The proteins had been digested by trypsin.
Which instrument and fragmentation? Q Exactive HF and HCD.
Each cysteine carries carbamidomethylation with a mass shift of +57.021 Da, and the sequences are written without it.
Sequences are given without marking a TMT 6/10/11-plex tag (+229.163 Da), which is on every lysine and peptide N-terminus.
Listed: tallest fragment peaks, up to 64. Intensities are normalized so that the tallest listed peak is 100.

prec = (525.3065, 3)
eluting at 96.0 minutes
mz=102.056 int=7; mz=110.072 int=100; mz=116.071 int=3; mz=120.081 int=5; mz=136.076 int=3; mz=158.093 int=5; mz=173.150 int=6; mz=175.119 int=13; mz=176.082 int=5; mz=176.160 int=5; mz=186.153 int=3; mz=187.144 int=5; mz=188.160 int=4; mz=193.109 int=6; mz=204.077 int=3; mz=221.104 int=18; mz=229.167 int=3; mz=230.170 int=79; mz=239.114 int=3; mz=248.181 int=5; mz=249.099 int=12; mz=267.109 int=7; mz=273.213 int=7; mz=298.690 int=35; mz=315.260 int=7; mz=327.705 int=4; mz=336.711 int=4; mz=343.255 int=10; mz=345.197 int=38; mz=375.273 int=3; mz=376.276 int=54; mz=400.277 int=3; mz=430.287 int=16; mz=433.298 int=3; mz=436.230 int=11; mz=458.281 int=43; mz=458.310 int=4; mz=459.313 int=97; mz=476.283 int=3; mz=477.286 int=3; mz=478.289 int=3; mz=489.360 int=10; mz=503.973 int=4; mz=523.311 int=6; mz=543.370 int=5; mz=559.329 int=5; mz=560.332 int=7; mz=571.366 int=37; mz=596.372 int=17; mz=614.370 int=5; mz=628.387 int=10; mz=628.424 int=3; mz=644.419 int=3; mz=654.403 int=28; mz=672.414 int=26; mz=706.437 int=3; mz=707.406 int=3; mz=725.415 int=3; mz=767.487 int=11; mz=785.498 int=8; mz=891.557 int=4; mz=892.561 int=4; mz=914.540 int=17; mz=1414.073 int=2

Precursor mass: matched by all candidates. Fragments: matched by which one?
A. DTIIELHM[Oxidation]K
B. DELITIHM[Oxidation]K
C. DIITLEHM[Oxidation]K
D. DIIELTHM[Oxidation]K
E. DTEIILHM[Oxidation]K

C, sequence DIITLEHM[Oxidation]K. Per candidate, the matched b and y ions number 6 for A, 4 for B, 8 for C, 6 for D and 4 for E.

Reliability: high
Assigned peaks: 102.06: immonium E, 110.07: immonium H, 230.17: intact tag, 239.11: internal EH-28, 249.10: internal EH-18, 267.11: internal EH, 345.20: b1, 376.28: y1, 430.29: a2, 458.28: b2, 459.31: y2-64, 503.97: parent-64^3+, 523.31: y2, 543.37: a3, 571.37: b3, 596.37: y3-64, 644.42: a4, 654.40: b4-18, 672.41: b4, 725.42: y4-64, 767.49: b5-18, 785.50: b5, 914.54: b6